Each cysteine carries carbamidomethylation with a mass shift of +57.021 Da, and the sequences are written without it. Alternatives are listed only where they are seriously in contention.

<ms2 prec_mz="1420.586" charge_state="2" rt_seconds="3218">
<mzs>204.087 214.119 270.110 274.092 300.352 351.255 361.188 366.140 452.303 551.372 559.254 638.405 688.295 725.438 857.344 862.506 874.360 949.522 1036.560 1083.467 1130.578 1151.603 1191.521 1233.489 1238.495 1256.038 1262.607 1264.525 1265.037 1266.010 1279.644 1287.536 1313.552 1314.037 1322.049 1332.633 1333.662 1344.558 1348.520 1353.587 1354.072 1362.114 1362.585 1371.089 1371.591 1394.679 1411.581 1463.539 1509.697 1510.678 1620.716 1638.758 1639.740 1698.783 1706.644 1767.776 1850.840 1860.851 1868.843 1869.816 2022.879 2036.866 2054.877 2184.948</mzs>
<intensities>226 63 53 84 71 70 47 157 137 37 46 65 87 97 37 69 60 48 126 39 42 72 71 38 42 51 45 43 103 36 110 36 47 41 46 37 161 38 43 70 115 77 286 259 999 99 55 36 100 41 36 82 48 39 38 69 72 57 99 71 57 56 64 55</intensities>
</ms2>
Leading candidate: VNFS(+79.97)EEGETEEDDQDSSHSSVTTVK(+4.03)
ID confidence: 95%
Other possibilities: VNFSEEGET(+79.97)EEDDQDSSHSSVTTVK(+4.03) (5%)
Same sequence; the site is what is uncertain.
Molecular formula: C111H167[2H]4N30O55P
Calculated monoisotopic mass: 2839.1495 Da
Matched intensity: 59%
Interpreted peaks, assuming the first:
351.255 → y3
452.303 → y4
551.372 → y5
638.405 → y6
725.438 → y7
862.506 → y8
949.522 → y9
1036.560 → y10
1151.603 → y11
1279.644 → y12
1394.679 → y13
1509.697 → y14
1638.758 → y15
1767.776 → y16
1868.843 → y17
2054.877 → y19
1314.037 → y23(2+)
214.119 → b2
361.188 → b3
1262.607 → y12-NH3
1620.716 → y15-H2O
1850.840 → y17-H2O
2036.866 → y19-H2O
1083.467 → y20-H2O(2+)
1191.521 → y22-H3PO4(2+)
1265.037 → y23-H3PO4(2+)
1322.049 → y24-H3PO4(2+)
559.254 → b5-H3PO4
688.295 → b6-H3PO4
874.360 → b8-H3PO4
1233.489 → b11-H3PO4
1348.520 → b12-H3PO4
1463.539 → b13-H3PO4
1706.644 → b15-H3PO4
1371.591 → precursor-H3PO4(2+)
1411.581 → precursor-H2O(2+)

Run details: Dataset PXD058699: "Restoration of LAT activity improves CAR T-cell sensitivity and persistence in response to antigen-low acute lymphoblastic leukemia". Sample species: Homo sapiens. Sample conditions: strain: Jurkat (CD22BBz CAR clone) co-incubated with NALM6; material: cells; time: 15 min co-incubation; extract: phosphopeptides (TiO2 and Fe-NTA enrichment); fraction: high pH fraction 6. Proteolysis: trypsin. Mass spectrometer Q Exactive HF-X, fragmentation HCD.